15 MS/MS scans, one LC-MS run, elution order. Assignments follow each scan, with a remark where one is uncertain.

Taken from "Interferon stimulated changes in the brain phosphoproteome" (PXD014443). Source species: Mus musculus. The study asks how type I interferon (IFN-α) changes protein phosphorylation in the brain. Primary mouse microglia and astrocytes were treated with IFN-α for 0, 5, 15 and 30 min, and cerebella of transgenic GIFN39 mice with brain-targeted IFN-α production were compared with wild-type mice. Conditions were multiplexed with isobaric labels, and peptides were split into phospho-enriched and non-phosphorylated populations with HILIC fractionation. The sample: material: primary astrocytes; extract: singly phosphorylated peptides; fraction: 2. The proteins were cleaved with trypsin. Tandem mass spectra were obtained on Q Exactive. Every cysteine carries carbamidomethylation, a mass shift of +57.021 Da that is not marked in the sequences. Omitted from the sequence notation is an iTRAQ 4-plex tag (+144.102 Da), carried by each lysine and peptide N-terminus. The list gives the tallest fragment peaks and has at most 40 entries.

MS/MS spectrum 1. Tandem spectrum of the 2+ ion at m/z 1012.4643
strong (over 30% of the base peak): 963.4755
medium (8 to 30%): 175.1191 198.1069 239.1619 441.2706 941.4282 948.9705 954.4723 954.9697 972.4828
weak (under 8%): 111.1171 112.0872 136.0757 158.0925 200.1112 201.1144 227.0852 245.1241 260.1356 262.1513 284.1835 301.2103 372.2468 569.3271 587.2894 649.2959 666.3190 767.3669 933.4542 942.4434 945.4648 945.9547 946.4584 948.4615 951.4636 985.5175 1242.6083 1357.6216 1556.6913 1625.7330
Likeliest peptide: RAS(+79.97)QSSLESSTGPSYSR (95%)
Molecular formula: C76[13C]3H131N25[15N]O34P | Intensity explained: 56% | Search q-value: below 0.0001
Ion assignments: immonium R-NH3 112.0872, immonium Y 136.0757, y(1)-NH3 158.0925, y(1) 175.1191, y(2)-NH3 245.1241, y(2) 262.1513, b(1) 301.2103, b(2) 372.2468, b(3)-H3PO4 441.2706, b(4)-H3PO4 569.3271, b(4)-H2O 649.2959, y(6) 666.3190, y(7) 767.3669, y(9) 941.4282, p-H3PO4(2+) 963.4755, b(8)-H3PO4 985.5175, y(13) 1357.6216, y(16)-H3PO4 1625.7330

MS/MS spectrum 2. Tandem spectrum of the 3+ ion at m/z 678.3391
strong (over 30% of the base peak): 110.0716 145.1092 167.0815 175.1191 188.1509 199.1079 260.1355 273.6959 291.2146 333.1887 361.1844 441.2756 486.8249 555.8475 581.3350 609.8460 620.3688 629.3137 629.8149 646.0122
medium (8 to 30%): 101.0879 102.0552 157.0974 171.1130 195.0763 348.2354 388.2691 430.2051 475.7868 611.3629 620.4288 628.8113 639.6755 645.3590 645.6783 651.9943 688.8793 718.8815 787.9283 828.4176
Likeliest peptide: DTPTSAGPNS(+79.97)FNKGK (98%)
Molecular formula: C76[13C]9H138N22[15N]3O30P | Intensity explained: 44%
Ion assignments: intact tag 145.1092, b(1) 260.1355, y(1) 291.2146, a(2) 333.1887, y(2) 348.2354, b(2) 361.1844, y(5)(2+) 441.2756, y(6)-H3PO4(2+) 475.7868, y(8)-H3PO4(2+) 581.3350, y(9)-H3PO4(2+) 609.8460, y(3) 620.4288, y(10)-H3PO4(2+) 645.3590, p-H3PO4(3+) 645.6783, p-H3PO4(3+) M+1 646.0122, y(11)-H3PO4(2+) 688.8793, y(13)-H3PO4(2+) 787.9283

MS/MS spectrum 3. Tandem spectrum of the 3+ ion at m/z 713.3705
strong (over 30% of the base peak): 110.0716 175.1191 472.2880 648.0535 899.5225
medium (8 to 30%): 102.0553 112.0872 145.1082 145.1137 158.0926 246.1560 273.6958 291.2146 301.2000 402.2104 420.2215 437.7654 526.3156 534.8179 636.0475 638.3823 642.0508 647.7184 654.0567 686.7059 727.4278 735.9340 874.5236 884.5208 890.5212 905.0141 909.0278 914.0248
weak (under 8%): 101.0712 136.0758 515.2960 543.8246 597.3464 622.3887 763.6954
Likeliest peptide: TSSIKS(+79.97)PKASS(+79.97)PSLR (80%) / TSSIKS(+79.97)PKAS(+79.97)SPSLR (10%)
Ion assignments (first sequence): immonium R-NH3 112.0872, intact tag 145.1082, y(1)-NH3 158.0926, y(1) 175.1191, b(1) 246.1560, b(3)-H2O 402.2104, b(3) 420.2215, b(6)-H3PO4(2+) 437.7654, y(4) 472.2880, b(4)-H2O 515.2960, y(9)-H3PO4(2+) 534.8179, b(8)-H3PO4(2+) 622.3887, b(6)-H3PO4 874.5236

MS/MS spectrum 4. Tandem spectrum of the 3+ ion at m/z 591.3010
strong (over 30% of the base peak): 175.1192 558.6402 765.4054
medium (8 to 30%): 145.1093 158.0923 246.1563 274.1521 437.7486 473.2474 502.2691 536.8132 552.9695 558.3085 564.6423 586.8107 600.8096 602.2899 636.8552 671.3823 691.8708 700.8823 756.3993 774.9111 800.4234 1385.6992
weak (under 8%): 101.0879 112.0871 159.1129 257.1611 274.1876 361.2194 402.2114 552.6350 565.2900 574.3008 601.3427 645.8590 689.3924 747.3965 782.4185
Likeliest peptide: EQAEKEGS(+79.97)ALSVR (99%)
Molecular formula: C65[13C]6H123N20[15N]2O28P | Intensity explained: 69% | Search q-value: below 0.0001
Ion assignments: immonium R-NH3 112.0871, intact tag 145.1093, y(1)-NH3 158.0923, y(1) 175.1192, a(1) 246.1563, y(2)-NH3 257.1611, b(1) 274.1521, y(2) 274.1876, y(3) 361.2194, b(2) 402.2114, b(5)(2+) 437.7486, b(3) 473.2474, b(6)(2+) 502.2691, y(9)-H3PO4(2+) 536.8132, p-H3PO4(3+) 558.6402, b(8)-H3PO4(2+) 565.2900, b(9)-H3PO4(2+) 600.8096, y(10)-H3PO4(2+) 601.3427, b(4) 602.2899, y(11)-H3PO4(2+) 636.8552, y(7)-H3PO4 671.3823, y(12)-H3PO4(2+) 700.8823, y(8)-H3PO4 800.4234

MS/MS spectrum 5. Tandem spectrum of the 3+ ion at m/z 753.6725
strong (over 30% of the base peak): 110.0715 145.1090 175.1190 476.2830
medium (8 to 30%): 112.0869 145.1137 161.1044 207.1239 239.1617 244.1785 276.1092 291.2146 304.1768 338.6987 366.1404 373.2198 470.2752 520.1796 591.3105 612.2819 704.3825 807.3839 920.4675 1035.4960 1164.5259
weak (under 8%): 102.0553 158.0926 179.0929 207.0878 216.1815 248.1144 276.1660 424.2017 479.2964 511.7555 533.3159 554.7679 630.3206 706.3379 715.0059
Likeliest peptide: VEPPHS(+79.97)SHEDLTDDLSTR (60%) / VEPPHSS(+79.97)HEDLTDDLSTR (40%)
Ion assignments (first sequence): immonium E 102.0553, immonium H 110.0715, immonium R-NH3 112.0869, intact tag 145.1090, y(1)-NH3 158.0926, y(1) 175.1190, a(1) 216.1815, b(1) 244.1785, y(2) 276.1660, b(2) 373.2198, b(3) 470.2752, y(4) 476.2830, y(5) 591.3105, b(5) 704.3825, y(6) 706.3379, y(7) 807.3839, y(8) 920.4675, y(9) 1035.4960

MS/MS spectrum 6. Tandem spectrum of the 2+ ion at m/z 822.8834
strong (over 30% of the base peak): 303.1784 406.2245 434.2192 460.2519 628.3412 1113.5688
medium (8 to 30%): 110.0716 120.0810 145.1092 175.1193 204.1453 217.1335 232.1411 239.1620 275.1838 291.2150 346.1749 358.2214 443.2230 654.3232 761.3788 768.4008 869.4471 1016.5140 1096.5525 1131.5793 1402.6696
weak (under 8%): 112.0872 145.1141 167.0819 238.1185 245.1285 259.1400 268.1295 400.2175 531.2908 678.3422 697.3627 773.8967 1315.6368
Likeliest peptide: SAMPFTAS(+79.97)PAPSTR (99%)
Molecular formula: C65[13C]3H110N18[15N]O24PS | Intensity explained: 82%
Ion assignments: immonium R-NH3 112.0872, immonium F 120.0810, intact tag 145.1092, y(1) 175.1193, a(1) 204.1453, internal PF-CO 217.1335, b(1) 232.1411, internal PF 245.1285, y(2)-NH3 259.1400, a(2) 275.1838, b(2) 303.1784, y(3)-NH3 346.1749, a(3) 406.2245, b(3) 434.2192, y(4)-NH3 443.2230, y(4) 460.2519, y(5) 531.2908, y(6) 628.3412, b(5) 678.3422, y(7)-H3PO4 697.3627, b(6)-H2O 761.3788, y(8)-H3PO4 768.4008, p-H3PO4(2+) 773.8967, y(9)-H3PO4 869.4471, y(11)-H3PO4 1113.5688, y(13)-H3PO4 1315.6368

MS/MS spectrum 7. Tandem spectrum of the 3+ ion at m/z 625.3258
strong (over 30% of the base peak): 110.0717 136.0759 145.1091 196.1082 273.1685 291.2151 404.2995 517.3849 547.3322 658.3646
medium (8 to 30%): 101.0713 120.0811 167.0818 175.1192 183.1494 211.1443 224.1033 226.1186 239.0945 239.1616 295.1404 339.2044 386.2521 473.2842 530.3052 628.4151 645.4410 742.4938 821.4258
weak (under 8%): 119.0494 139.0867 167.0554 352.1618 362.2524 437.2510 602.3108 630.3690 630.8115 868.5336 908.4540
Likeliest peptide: QISGQYSGS(+79.97)PQLLK (98%)
Molecular formula: C74[13C]6H133N20[15N]2O27P | Intensity explained: 67% | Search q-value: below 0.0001
Ion assignments: immonium Q 101.0713, immonium Y 136.0759, intact tag 145.1091, internal PQ 226.1186, b(1) 273.1685, y(1) 291.2151, internal PQL 339.2044, b(2) 386.2521, y(2) 404.2995, b(3) 473.2842, y(3) 517.3849, b(4) 530.3052, y(4)-NH3 628.4151, a(5) 630.3690, y(4) 645.4410, b(5) 658.3646, y(5) 742.4938, b(6) 821.4258, y(7)-H3PO4 868.5336, b(7) 908.4540

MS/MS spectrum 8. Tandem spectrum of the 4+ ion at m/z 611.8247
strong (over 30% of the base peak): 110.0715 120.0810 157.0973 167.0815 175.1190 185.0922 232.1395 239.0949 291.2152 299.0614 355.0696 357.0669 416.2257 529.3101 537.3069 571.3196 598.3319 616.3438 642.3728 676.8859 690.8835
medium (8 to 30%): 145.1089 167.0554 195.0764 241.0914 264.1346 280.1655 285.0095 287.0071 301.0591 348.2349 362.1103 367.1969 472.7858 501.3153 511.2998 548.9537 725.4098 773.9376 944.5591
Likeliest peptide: SPSLSPSPPS(+79.97)PIEKTPLGER (98%)
Molecular formula: C99[13C]6H175N26[15N]2O36P | Intensity explained: 42%
Ion assignments: intact tag 145.1089, y(1) 175.1190, b(1) 232.1395, internal PPS(+79.97) 362.1103, b(3) 416.2257, y(7)(2+) 472.7858, a(4) 501.3153, b(4)-H2O 511.2998, b(4) 529.3101, y(8)(2+) 537.3069, y(13)(3+) 548.9537, y(5) 571.3196, b(5)-H2O 598.3319, b(5) 616.3438, y(10)(2+) 642.3728, y(11)-H3PO4(2+) 676.8859, y(12)-H3PO4(2+) 725.4098, y(13)-H3PO4(2+) 773.9376, y(7) 944.5591

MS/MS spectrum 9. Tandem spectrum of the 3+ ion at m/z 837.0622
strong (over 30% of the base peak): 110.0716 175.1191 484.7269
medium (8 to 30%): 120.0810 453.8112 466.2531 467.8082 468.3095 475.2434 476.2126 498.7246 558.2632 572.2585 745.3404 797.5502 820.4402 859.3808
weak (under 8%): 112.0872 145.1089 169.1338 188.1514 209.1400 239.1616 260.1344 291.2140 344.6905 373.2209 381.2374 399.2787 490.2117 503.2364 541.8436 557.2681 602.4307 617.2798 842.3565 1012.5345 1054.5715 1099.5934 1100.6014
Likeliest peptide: DGWNQNHFITPVS(+79.97)TLERDR (55%) / DGWNQNHFITPVST(+79.97)LERDR (25%) / DGWNQNHFIT(+79.97)PVSTLERDR (20%)
Ion assignments (first sequence): immonium H 110.0716, immonium R-NH3 112.0872, immonium F 120.0810, intact tag 145.1089, y(1) 175.1191, b(1) 260.1344, y(5)(2+) 344.6905, a(3) 475.2434, b(7)-NH3(2+) 490.2117, b(7)(2+) 498.7246, b(3) 503.2364, y(4)-NH3 558.2632, b(8)(2+) 572.2585, b(4) 617.2798, b(5) 745.3404, b(6)-NH3 842.3565, b(6) 859.3808, y(9)-H3PO4 1054.5715

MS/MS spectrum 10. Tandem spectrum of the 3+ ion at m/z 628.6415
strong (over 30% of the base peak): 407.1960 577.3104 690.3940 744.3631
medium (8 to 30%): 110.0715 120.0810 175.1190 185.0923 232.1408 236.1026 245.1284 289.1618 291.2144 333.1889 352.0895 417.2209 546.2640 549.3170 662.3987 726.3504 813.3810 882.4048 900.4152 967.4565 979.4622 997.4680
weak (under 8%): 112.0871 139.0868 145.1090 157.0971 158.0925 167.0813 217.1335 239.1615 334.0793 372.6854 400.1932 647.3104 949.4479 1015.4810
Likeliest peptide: STPFIVPSS(+79.97)PTEQGGR (95%)
Molecular formula: C76[13C]3H127N21[15N]O29P | Intensity explained: 86%
Ion assignments: immonium R-NH3 112.0871, immonium F 120.0810, intact tag 145.1090, internal PS-CO 157.0971, y(1)-NH3 158.0925, internal PS-H2O 167.0813, y(1) 175.1190, internal PS 185.0923, internal PF-CO 217.1335, b(1) 232.1408, internal PF 245.1284, y(3) 289.1618, b(2) 333.1889, internal PSS(+79.97)-H2O 334.0793, internal PSS(+79.97) 352.0895, y(7)(2+) 372.6854, y(4)-NH3 400.1932, y(8)-H3PO4(2+) 407.1960, y(4) 417.2209, y(5) 546.2640, a(4) 549.3170, b(4) 577.3104, y(6) 647.3104, a(5) 662.3987, b(5) 690.3940, y(7)-H2O 726.3504, y(7) 744.3631, y(8)-H3PO4 813.3810, y(9)-H3PO4 900.4152, y(10)-H3PO4 997.4680

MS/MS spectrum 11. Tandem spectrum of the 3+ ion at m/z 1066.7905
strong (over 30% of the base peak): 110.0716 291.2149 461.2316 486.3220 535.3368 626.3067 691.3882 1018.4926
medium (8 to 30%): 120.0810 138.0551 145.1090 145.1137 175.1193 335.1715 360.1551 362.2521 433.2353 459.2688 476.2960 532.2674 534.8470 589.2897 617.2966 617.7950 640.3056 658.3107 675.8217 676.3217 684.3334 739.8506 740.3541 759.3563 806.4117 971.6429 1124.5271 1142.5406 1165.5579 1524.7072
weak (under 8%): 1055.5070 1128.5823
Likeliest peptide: MGQAGST(+79.97)ISNS(+79.97)HAQPFDFPDDSQNAK (35%) / MGQAGST(+79.97)IS(+79.97)NSHAQPFDFPDDSQNAK (30%) / MGQAGSTIS(+79.97)NS(+79.97)HAQPFDFPDDSQNAK (25%) / MGQAGS(+79.97)TISNS(+79.97)HAQPFDFPDDSQNAK (5%)
Ion assignments (first sequence): immonium H 110.0716, immonium F 120.0810, intact tag 145.1090, y(1) 291.2149, internal PFD 360.1551, y(2) 362.2521, a(3) 433.2353, y(3)-NH3 459.2688, b(3) 461.2316, y(3) 476.2960, b(4) 532.2674, b(5) 589.2897, b(6)-H2O 658.3107, b(6) 676.3217, y(5) 691.3882, b(7)-H3PO4 759.3563, y(6) 806.4117, y(8) 1018.4926, y(9) 1165.5579, y(12) 1524.7072

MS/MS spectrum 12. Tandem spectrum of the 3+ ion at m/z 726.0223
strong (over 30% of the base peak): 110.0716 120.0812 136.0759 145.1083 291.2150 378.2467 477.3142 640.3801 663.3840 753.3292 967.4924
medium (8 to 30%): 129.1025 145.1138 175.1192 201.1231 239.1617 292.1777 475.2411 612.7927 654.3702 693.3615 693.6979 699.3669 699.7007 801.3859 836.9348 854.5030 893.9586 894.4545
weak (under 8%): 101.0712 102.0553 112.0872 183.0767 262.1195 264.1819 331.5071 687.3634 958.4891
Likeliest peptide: FNS(+79.97)YDISRDTLYVSK (99%)
Molecular formula: C89[13C]6H147N22[15N]2O32P | Intensity explained: 78% | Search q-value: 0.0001
Ion assignments: immonium R-NH3 112.0872, immonium F 120.0812, immonium Y 136.0759, intact tag 145.1083, internal IS 201.1231, y(3)(2+) 239.1617, a(1) 264.1819, y(1) 291.2150, b(1) 292.1777, y(2) 378.2467, b(3)-H3PO4 475.2411, y(3) 477.3142, b(9)-H3PO4(2+) 612.7927, y(4) 640.3801, y(10)-H2O(2+) 654.3702, y(10)(2+) 663.3840, p-H3PO4(3+) 693.3615, p-H3PO4(3+) M+1 693.6979, b(5)-H3PO4 753.3292, b(12)-H3PO4(2+) 801.3859, y(13)-H3PO4(2+) 836.9348, y(6) 854.5030, y(14)-H3PO4(2+) 893.9586, y(14)-H3PO4(2+) M+1 894.4545

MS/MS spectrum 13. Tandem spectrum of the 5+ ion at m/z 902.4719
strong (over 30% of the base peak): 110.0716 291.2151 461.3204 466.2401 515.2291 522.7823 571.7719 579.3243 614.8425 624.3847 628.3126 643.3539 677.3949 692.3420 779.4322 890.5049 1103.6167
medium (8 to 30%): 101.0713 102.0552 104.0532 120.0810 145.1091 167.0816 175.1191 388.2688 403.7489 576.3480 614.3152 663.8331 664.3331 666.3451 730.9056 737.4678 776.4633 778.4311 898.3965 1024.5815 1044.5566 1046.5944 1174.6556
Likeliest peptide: TLPPAIS(+79.97)AEPSITLSKGDSDNSSSQVPPMLQDTDKPK (20%) / TLPPAISAEPS(+79.97)ITLSKGDSDNSSSQVPPMLQDTDKPK (10%) / TLPPAISAEPSITLSKGDS(+79.97)DNSSSQVPPMLQDTDKPK (5%) / TLPPAISAEPSITLS(+79.97)KGDSDNSSSQVPPMLQDTDKPK (5%)
Ion assignments (first sequence): immonium Q 101.0713, immonium E 102.0552, immonium M 104.0532, intact tag 145.1091, y(1) 291.2151, y(2) 388.2688, b(5) 624.3847, y(10)(2+) 730.9056, b(6) 737.4678, y(11)(2+) 779.4322, b(10)-H3PO4 1103.6167

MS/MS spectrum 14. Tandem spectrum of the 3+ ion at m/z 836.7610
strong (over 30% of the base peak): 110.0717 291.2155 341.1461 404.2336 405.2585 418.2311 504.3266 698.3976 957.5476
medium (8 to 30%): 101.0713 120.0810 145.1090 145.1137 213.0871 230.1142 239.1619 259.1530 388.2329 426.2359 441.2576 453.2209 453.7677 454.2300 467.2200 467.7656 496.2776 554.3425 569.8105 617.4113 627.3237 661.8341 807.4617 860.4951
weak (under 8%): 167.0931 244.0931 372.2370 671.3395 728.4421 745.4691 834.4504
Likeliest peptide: NLS(+79.97)LSGHVGFDSLPDQLVNK (90%) / NLSLS(+79.97)GHVGFDSLPDQLVNK (5%)
Molecular formula: C102[13C]6H175N28[15N]2O36P | Intensity explained: 78% | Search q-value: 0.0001
Ion assignments (first sequence): immonium Q 101.0713, immonium H 110.0717, immonium F 120.0810, intact tag 145.1090, internal PD 213.0871, internal DQ 244.0931, b(1) 259.1530, y(1) 291.2155, internal PDQ 341.1461, b(2) 372.2370, y(2)-NH3 388.2329, y(2) 405.2585, b(7)-H3PO4(2+) 418.2311, b(3)-H3PO4 441.2576, internal LPDQ 454.2300, b(7)(2+) 467.2200, b(8)-H3PO4(2+) 467.7656, b(9)-H3PO4(2+) 496.2776, y(3) 504.3266, b(4)-H3PO4 554.3425, b(10)-H3PO4(2+) 569.8105, y(4) 617.4113, b(11)-H3PO4(2+) 627.3237, b(6)-H3PO4 698.3976, y(5)-NH3 728.4421, y(5) 745.4691, y(6) 860.4951, y(7) 957.5476

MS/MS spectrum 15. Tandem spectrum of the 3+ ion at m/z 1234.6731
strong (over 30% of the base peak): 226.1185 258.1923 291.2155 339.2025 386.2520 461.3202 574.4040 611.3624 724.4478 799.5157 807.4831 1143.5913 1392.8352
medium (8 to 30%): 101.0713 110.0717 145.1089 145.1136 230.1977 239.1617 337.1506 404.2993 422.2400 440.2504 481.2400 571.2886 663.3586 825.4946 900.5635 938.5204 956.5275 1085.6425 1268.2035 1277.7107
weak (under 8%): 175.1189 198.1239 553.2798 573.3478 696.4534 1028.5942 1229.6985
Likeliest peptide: LQPQITMIPPSAQPPRTQT(+79.97)PPLGQTPQLGLK (65%) / LQPQITMIPPS(+79.97)AQPPRTQTPPLGQTPQLGLK (20%) / LQPQITMIPPSAQPPRT(+79.97)QTPPLGQTPQLGLK (10%)
Ion assignments (first sequence): immonium Q 101.0713, intact tag 145.1089, internal QP-CO 198.1239, internal QP 226.1185, a(1) 230.1977, b(1) 258.1923, y(1) 291.2155, internal PQI 339.2025, b(2) 386.2520, y(2) 404.2993, internal PQIT 440.2504, y(3) 461.3202, internal PPSAQ 481.2400, internal PQITM 571.2886, y(4) 574.4040, b(4) 611.3624, a(5) 696.4534, b(5) 724.4478, y(6) 799.5157, b(6)-H2O 807.4831, b(6) 825.4946, y(7) 900.5635, b(7)-H2O 938.5204, b(7) 956.5275, y(9) 1085.6425, y(23)-H3PO4(2+) 1268.2035, y(12) 1392.8352